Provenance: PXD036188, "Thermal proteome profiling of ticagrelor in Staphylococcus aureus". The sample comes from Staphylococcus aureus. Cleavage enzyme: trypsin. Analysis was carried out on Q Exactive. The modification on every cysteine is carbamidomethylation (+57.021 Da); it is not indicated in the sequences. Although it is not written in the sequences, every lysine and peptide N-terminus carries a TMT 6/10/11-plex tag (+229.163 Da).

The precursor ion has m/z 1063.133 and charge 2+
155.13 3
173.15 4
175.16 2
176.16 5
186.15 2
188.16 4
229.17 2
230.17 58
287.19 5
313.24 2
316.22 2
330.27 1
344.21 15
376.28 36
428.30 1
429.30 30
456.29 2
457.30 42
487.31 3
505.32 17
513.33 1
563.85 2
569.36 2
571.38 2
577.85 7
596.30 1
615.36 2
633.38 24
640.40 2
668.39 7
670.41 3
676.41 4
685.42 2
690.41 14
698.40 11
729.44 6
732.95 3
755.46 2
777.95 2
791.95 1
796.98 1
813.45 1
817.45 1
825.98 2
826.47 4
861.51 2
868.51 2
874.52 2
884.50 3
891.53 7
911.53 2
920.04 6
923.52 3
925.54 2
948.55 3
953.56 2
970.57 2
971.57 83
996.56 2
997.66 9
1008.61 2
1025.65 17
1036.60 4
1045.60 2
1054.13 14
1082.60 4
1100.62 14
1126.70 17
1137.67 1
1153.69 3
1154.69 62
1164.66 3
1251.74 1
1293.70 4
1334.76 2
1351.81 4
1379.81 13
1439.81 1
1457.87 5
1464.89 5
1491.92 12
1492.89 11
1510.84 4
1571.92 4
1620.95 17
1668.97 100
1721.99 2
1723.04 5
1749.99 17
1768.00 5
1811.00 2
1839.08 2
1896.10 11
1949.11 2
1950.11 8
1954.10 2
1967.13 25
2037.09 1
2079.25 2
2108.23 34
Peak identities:
230.17: intact tag
287.19: b1
316.22: a2
344.21: b2
376.28: y1
429.30: a3
457.30: b3
487.31: y2-H2O
505.32: y2
513.33: b6^2+
569.36: internal PNK
577.85: b7^2+
596.30: internal PQIQE
615.36: y3-H2O
633.38: y3
640.40: a5
668.39: b5
690.41: b9^2+
698.40: internal PNKE
729.44: y8^2+
777.95: y9-NH3^2+
825.98: y10-H2O^2+
826.47: y10-NH3^2+
874.52: y5
891.53: y11^2+
911.53: y12-NH3^2+
920.04: y12^2+
923.52: internal PNKEPQ
953.56: y6-H2O
971.57: y6
997.66: a6
1025.65: b6
1054.13: precursor-H2O^2+
1082.60: y7-H2O
1100.62: y7
1126.70: a7
1137.67: b7-NH3
1154.69: b7
1251.74: b8
1351.81: a9
1379.81: b9
1457.87: y8
1464.89: a10
1492.89: b10
1571.92: y9
1620.95: b11
1668.97: y10
1721.99: a12
1749.99: b12
1839.08: y12
Putative IDs: {"GGLPNKEPQIQEK": 0.99}
PTMs: only the fixed ones
Chemical formula: C86[13C]12H164N21[15N]3O27
Explained intensity: 78%
Backbone bonds with an ion: 12 of 12
Precursor neutral mass: 2124.251 Da